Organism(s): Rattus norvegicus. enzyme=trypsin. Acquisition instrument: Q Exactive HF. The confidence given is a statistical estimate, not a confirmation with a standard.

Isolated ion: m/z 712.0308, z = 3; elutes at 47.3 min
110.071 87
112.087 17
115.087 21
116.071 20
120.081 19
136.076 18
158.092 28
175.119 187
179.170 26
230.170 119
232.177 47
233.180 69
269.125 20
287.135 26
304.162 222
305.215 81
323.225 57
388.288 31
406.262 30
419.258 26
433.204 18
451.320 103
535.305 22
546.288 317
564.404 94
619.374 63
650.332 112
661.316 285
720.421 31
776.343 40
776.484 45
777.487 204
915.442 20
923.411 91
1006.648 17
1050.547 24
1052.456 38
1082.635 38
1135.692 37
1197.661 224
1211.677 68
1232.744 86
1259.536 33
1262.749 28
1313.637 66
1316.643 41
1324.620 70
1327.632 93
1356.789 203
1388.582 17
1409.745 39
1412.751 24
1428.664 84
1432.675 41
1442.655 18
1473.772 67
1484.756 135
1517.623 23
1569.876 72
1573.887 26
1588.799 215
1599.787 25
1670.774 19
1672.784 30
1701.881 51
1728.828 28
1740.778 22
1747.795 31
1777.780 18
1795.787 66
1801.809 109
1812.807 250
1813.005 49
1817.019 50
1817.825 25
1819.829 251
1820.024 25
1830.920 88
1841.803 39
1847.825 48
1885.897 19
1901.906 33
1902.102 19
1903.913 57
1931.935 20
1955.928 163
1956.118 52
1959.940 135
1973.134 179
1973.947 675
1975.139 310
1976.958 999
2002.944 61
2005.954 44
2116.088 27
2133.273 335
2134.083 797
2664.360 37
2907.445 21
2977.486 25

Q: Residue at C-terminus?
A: Residue: arginine (R).

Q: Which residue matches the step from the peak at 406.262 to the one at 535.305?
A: For a gap of 129.043, the match is glutamate (E), with residue mass 129.043.

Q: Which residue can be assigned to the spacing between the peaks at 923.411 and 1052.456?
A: With a residue mass of 129.043, glutamate (E) matches the gap of 129.045.

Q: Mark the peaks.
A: 175.119 y_1 +R, 304.162 y_2 +E, 433.204 y_3 +E, 546.288 y_4 +L, 661.316 y_5 +D, 776.343 y_6 +D, 923.411 y_7 +F, 1052.456 y_8 +E, 1484.756 y_9 +K(+304.21), 1599.787 y_10 +D, 1728.828 y_11 +E, 406.262 b_1 +(+304.21)-T, 535.305 b_2 +E, 650.332 b_3 +D, 1082.635 b_4 +K(+304.21), 1211.677 b_5 +E, 1473.772 b_7 +FD, 1588.799 b_8 +D, 1701.881 b_9 +L, 1830.920 b_10 +E, 158.092 y_1-NH3, 287.135 y_2-NH3, 2134.083 prec, 112.087 Imm-R-NH3, 120.081 Imm-F, 305.215 intact tag

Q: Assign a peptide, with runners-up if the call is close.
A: (+304.21)-TEDK(+304.21)EFDDLEER
Assignment confidence: 99%